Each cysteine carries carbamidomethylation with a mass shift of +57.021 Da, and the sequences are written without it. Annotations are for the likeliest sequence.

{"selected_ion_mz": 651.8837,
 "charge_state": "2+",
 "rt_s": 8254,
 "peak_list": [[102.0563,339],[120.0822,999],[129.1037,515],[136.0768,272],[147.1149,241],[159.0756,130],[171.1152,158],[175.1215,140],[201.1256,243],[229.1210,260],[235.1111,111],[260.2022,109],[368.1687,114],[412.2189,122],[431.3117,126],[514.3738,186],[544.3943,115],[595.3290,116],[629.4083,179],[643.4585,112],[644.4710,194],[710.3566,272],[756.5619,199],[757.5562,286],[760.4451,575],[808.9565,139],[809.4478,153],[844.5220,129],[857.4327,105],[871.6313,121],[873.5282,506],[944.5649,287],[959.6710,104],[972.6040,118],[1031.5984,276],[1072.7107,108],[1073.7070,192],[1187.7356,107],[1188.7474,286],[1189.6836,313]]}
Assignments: 760.4451 (y6+), 873.5282 (y7+), 1189.6836 (y11+), 944.5649 (y8+), 1031.5984 (y9+), 514.3738 (y4+), 629.4083 (y5+), 171.1152 (b2+), 175.1215 (y1+), 412.2189 (b5-H2O+), 595.3290 (y11++)
Potential peptides:
- IGTSAIMDLLLR [95%]
- IGTSALMDLLLR [5%]
Elemental formula: C57H103N15O17S; Calculated monoisotopic mass: 1301.7377 Da; Precursor mass error: +11.6 ppm; Backbone bonds with an ion: 9 of 11; Neutral mass: 1301.753 Da

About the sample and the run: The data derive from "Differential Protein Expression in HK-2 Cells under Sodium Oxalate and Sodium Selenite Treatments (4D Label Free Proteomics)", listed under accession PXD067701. Sample from Homo sapiens. Recorded for this sample: strain: HK-2; material: cells. The peptides come from proteins digested with trypsin. The mass spectrometer used was Q Exactive, with HCD as the fragmentation method.